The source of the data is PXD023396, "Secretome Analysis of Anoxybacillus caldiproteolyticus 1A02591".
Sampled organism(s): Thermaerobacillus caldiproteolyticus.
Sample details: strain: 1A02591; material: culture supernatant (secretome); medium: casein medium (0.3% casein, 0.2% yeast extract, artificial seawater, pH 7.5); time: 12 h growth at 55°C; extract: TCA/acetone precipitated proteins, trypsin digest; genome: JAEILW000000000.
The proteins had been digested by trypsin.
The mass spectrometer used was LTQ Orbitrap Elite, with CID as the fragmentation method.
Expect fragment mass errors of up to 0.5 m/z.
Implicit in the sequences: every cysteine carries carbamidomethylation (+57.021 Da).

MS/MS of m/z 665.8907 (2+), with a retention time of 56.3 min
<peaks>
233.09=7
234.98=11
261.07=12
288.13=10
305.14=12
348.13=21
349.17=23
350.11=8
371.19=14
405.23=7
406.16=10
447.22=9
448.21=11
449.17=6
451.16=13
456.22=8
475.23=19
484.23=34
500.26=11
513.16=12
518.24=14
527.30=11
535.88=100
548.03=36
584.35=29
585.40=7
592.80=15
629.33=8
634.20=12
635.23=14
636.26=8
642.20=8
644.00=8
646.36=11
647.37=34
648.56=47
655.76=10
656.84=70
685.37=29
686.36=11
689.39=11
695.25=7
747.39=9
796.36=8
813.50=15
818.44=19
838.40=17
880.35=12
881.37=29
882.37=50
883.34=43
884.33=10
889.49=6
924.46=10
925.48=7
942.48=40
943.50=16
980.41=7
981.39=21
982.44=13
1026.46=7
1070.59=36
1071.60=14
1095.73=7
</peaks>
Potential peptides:
#1 FLKEQTPLLNK [very high]
Formula: C62H103N15O17 | Error: +0.9 ppm | Source protein: Putative Zn-dependent peptidase (HNR31_003375, A0A7V9Z9H2) | Protein's organism: Thermaerobacillus caldiproteolyticus
What each peak is: a2 (233.09), y2 or b2 (261.07), b3-H2O (371.19), b4-H2O (500.26), b4 (518.24), y9^2+ or b9^2+ (535.88), y5 (584.35), y5 isotope (585.40), b10^2+ or y10^2+ (592.80), b5-NH3 (629.33), b5 (646.36), prec-H2O^2+ (656.84), y6 (685.37), y6 isotope (686.36), b6 (747.39), y7 (813.50), y8-H2O (924.46), y8 (942.48), y8 isotope (943.50), y9 (1070.59), y9 isotope (1071.60)